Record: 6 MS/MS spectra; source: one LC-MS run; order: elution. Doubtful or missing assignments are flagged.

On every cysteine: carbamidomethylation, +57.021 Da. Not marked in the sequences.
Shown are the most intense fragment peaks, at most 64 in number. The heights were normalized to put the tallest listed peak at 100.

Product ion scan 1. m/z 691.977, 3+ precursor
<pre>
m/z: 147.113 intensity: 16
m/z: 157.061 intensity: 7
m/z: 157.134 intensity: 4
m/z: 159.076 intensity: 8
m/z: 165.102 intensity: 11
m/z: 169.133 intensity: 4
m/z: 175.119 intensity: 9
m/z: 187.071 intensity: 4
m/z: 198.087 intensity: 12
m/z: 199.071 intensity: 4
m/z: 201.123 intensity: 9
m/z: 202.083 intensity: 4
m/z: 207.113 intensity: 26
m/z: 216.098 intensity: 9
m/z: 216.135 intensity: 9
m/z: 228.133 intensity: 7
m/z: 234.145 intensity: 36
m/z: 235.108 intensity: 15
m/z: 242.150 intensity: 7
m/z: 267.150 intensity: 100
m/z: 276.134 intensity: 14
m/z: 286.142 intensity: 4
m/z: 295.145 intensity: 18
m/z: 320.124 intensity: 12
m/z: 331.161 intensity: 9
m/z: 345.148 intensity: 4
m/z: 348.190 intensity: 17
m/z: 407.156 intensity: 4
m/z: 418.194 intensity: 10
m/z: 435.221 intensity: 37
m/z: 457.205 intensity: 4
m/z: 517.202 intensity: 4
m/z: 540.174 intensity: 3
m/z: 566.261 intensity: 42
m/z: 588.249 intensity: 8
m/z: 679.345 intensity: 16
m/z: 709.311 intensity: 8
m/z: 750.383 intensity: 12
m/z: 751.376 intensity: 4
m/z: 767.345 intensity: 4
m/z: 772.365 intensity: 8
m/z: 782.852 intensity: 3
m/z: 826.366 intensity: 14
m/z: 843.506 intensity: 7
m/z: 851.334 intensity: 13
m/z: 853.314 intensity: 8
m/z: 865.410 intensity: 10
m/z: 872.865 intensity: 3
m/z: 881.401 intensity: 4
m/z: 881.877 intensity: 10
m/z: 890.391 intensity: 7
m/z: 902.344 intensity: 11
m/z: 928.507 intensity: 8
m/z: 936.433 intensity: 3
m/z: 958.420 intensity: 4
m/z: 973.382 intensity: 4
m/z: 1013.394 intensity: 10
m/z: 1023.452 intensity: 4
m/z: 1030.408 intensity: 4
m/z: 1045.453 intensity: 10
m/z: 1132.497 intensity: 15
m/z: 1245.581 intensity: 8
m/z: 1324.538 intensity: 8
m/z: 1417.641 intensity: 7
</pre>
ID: none found

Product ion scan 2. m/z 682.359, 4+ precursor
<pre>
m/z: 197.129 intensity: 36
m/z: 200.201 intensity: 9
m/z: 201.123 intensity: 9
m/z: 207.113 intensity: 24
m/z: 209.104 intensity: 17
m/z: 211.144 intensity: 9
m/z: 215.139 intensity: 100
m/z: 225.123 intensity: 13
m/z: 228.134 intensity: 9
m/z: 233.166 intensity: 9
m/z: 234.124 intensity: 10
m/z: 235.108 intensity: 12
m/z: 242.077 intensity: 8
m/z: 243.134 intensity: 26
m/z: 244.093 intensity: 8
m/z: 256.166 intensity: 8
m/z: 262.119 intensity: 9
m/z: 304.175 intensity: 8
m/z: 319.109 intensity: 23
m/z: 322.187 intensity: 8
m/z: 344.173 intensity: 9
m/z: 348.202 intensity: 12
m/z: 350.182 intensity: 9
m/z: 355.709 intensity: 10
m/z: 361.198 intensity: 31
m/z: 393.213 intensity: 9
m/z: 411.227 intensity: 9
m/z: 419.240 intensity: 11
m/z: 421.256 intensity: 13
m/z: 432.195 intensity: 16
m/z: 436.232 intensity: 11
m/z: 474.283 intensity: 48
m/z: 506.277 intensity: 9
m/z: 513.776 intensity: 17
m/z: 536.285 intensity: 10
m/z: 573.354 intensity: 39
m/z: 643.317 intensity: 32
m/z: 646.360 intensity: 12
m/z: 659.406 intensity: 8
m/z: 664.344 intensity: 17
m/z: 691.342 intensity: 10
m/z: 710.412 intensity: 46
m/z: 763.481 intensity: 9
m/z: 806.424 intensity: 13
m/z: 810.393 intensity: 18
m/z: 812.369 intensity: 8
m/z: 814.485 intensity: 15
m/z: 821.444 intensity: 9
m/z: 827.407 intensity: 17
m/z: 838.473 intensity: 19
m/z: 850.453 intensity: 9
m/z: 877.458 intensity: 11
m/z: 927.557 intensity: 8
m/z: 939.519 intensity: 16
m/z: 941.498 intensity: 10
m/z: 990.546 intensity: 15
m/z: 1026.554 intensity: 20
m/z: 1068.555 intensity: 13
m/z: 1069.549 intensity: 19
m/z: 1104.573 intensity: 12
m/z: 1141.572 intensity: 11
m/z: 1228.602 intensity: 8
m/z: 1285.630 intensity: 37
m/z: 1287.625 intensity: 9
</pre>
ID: ELFSPLHALNFGIGSDSTQHVLWR picked at isotope +2, 85%; or ELFSPLHALN[+0.9840]FGIGSDSTQHVLWR picked at isotope +1, 5%
PTMs: none
Ions assigned (top candidate):
ion	m/z
a2	215.139
y3	474.283
y5	710.412
y4	573.354
y11	1285.630
y11++	643.317
y2	361.198
b2	243.134
int FS-CO	207.113
y8	1026.554
y6	838.473
int HA	209.104
y8++	513.776
y7	939.519
b9-H2O	990.546
b2-H2O	225.123
b7-H2O	806.424
b10-H2O	1104.573
int FS	235.108
int PLH	348.202
y9	1141.572
int PLHA	419.240
b8-H2O	877.458
int HALN	436.232
int NF-CO	234.124
y5++	355.709
y12-NH3++	691.342
int NF	262.119
y6-NH3++	411.227
int LN	228.134
y2-NH3	344.173
int PL	211.144
y6-NH3	821.444
y10	1228.602
int LHA	322.187

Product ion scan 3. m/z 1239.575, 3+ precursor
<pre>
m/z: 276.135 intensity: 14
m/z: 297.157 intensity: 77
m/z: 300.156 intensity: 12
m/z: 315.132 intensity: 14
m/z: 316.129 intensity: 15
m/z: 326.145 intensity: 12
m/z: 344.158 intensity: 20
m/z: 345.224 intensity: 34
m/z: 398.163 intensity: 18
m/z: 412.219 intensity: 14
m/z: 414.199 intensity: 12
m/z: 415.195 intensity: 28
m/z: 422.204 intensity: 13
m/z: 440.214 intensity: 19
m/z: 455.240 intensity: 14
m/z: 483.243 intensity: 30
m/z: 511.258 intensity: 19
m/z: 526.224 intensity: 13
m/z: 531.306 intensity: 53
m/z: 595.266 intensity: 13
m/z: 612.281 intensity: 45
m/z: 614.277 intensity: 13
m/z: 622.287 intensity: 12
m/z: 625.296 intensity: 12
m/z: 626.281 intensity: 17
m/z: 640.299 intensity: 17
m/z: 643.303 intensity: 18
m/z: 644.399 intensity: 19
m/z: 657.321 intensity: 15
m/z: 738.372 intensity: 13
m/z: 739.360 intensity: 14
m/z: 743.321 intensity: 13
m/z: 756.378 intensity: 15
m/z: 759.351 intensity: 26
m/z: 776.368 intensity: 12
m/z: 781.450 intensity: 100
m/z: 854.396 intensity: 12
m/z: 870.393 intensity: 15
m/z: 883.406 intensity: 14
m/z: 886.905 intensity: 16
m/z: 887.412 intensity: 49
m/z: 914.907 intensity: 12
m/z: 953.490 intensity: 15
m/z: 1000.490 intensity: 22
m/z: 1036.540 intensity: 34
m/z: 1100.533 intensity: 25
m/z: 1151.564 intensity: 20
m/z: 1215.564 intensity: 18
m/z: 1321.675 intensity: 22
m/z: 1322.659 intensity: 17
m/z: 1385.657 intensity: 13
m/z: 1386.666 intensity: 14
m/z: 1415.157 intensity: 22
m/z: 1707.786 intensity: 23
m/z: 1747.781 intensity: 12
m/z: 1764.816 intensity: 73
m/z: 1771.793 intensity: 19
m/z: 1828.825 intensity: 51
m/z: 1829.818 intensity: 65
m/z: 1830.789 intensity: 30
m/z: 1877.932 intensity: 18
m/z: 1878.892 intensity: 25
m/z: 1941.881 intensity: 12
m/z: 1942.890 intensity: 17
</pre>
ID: IAGTNAEVMPAQWEFQIGPCEGIDM[+15.9949]GDHLWVAR picked at isotope +2, 35%; or IAGTNAEVMPAQ[+0.9840]WEFQIGPCEGIDM[+15.9949]GDHLWVAR picked at isotope +1, 30%; or IAGTNAEVMPAQWEFQ[+0.9840]IGPCEGIDM[+15.9949]GDHLWVAR picked at isotope +1, 25%
Ions assigned (top candidate):
ion	m/z
y6	781.450
int PAQ	297.157
y16-CH4SO	1764.816
y16 13C	1829.818
y4	531.306
y16	1828.825
b9	887.412
int PAQWE	612.281
y3	345.224
y9-CH4SO	1036.540
int PAQWEF	759.351
y9	1100.533
y15-CH4SO	1707.786
y12-CH4SO	1321.675
y10-CH4SO	1151.564
int AGTN	344.158
b6-NH3	511.258
y15	1771.793
b5-NH3	440.214
y5	644.399
y10	1215.564
b7-NH3	640.299
y17 13C	1942.890
b8	756.378
b7	657.321
y8	953.490
b9-NH3	870.393
int NAE	315.132
b8-NH3	739.360
y12 13C	1386.666
b8-H2O	738.372
y12	1385.657
int NAEV	414.199
y16++	914.907
int AEV	300.156
y17	1941.881

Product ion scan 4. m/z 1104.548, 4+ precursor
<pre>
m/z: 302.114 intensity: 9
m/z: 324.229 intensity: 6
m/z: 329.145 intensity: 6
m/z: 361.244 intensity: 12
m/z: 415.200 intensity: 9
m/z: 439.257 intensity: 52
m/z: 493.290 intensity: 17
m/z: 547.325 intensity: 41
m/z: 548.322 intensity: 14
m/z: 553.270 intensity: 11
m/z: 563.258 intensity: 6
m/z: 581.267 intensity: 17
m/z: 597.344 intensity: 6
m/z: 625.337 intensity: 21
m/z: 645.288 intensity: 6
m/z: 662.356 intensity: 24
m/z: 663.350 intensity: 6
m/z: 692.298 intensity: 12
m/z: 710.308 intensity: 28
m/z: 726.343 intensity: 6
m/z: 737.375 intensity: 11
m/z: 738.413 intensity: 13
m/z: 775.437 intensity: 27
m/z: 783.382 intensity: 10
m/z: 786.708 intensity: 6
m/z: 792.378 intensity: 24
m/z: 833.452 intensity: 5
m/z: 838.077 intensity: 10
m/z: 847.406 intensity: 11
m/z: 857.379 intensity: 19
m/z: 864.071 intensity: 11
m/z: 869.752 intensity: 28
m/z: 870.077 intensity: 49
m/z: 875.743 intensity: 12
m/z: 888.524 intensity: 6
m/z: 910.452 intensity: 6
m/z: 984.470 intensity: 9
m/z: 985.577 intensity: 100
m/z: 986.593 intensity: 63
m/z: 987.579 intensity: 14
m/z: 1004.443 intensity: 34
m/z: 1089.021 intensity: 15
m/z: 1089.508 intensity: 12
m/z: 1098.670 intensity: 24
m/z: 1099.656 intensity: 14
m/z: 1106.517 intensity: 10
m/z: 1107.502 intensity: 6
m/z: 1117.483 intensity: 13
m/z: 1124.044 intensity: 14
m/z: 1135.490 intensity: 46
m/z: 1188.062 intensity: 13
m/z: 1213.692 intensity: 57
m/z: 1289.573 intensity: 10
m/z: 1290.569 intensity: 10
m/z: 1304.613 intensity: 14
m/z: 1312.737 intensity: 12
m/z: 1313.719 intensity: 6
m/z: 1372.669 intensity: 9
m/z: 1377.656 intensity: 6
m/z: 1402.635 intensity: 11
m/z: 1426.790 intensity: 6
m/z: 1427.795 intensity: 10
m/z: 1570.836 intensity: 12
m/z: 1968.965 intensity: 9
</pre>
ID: ELSNHEFFMPGLVDTHIHAAQYSFAGSNVDLPLLDWLTK picked at isotope +2, 90%; or ELSNHEFFMPGLVDTHIHAAQYSFAGSN[+0.9840]VDLPLLDWLTK picked at isotope +1, 5%
PTMs: none
Ions assigned (top candidate):
ion	m/z
y8	985.577
y10	1213.692
int DLPL	439.257
b9	1135.490
y4	547.325
b8	1004.443
b6	710.308
y6	775.437
y5	662.356
y9	1098.670
b21+++	792.378
int PLLDW	625.337
b7	857.379
b5	581.267
y8++	493.290
b20++	1124.044
b23-NH3++	1304.613
b9-H2O	1117.483
b21++	1188.062
y3	361.244
b23+++	875.743
b6-H2O	692.298
y14	1570.836
y11	1312.737
a5	553.270
b12	1402.635
y12 13C	1427.795
b11 13C	1290.569
b11	1289.573
b17++	984.470
int LDW	415.200
int DW	302.114
int LPL	324.229
y12	1426.790
int NVD	329.145
b11++	645.288
b5-H2O	563.258
y7	888.524
b24-H2O++	1377.656

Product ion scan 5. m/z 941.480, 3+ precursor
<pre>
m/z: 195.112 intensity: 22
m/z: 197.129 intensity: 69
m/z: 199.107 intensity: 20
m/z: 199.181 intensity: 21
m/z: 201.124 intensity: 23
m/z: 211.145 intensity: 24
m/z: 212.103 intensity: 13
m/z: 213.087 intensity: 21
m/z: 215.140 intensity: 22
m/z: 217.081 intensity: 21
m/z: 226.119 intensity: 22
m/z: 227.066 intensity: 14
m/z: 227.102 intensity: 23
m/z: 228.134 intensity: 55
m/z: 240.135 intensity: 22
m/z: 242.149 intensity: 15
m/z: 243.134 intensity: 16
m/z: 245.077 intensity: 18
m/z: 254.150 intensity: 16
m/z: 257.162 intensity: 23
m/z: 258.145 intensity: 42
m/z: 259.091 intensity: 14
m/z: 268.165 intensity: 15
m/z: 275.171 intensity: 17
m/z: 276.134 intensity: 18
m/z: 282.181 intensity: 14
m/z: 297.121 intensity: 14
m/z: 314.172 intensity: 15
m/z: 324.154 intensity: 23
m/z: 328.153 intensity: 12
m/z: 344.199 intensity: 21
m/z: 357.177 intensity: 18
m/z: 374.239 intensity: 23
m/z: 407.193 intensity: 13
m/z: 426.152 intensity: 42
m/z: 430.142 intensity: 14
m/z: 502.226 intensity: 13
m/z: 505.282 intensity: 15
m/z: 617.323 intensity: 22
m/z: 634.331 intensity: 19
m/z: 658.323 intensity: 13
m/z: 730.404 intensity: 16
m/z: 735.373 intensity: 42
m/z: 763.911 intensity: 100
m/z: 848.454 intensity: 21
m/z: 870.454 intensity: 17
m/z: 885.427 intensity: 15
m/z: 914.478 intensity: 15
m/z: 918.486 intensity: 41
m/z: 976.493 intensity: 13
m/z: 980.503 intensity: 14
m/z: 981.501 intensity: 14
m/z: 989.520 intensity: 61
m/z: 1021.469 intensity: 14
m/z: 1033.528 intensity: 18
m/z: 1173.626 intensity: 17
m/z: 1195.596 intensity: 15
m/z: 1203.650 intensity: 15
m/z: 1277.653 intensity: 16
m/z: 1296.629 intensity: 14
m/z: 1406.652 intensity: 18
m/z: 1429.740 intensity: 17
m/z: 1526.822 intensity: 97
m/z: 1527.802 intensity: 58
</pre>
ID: MM[+15.9949]FPVFLGEQVPPETLASTLAELER picked at isotope +1, 70%; or M[+15.9949]MFPVFLGEQVPPETLASTLAELER picked at isotope +1, 20%
Ions assigned (top candidate):
ion	m/z
y14++	763.911
y14	1526.822
y9	989.520
b3	426.152
y8	918.486
int PPE	324.154
y5	617.323
y23+++	848.454
int FPV	344.199
int EQV	357.177
y13	1429.740
y6	730.404
int LAE	314.172
y11	1203.650

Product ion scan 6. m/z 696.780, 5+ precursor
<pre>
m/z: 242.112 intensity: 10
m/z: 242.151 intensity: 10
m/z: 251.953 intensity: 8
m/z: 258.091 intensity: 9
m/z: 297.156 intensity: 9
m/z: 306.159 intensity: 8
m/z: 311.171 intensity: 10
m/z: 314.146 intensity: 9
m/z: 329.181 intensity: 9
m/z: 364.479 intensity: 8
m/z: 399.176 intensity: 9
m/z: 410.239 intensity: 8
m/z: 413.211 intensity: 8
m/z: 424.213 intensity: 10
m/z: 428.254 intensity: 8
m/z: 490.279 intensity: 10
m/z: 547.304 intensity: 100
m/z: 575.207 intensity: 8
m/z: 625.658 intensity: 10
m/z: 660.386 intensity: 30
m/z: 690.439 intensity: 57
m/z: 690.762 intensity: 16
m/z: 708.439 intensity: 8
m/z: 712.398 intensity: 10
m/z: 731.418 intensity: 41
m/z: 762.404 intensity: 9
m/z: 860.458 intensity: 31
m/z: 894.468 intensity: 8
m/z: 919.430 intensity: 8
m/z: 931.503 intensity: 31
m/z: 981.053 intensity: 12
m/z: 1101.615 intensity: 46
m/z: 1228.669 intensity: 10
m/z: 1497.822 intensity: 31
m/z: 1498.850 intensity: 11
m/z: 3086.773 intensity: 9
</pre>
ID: SLAGVVNAQALTSAFSPHTKPWIGLAEALGALMR picked at isotope +2, 75%; or SLAGVVNAQ[+0.9840]ALTSAFSPHTKPWIGLAEALGALMR picked at isotope +1, 10%
Ions assigned (top candidate):
ion	m/z
y5	547.304
y11	1101.615
y7	731.418
y8	860.458
y14	1497.822
y9	931.503
y6	660.386
y18++	981.053
y4	490.279
int LAG	242.151
b8	712.398
b4-H2O	311.171
b4	329.181
int NAQ	314.146
int VNAQ	413.211
b5-H2O	410.239
b5	428.254
b10-NH3	894.468
y2	306.159

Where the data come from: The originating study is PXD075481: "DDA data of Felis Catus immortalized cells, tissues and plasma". Sampled organism(s): Felis catus. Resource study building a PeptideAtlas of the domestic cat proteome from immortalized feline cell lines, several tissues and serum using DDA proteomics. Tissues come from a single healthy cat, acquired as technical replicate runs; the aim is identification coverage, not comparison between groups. Recorded for this sample: material: brain tissue; health: healthy. Proteins were cut into peptides with trypsin. Fragmentation was carried out by HCD, with Q Exactive HF as the instrument.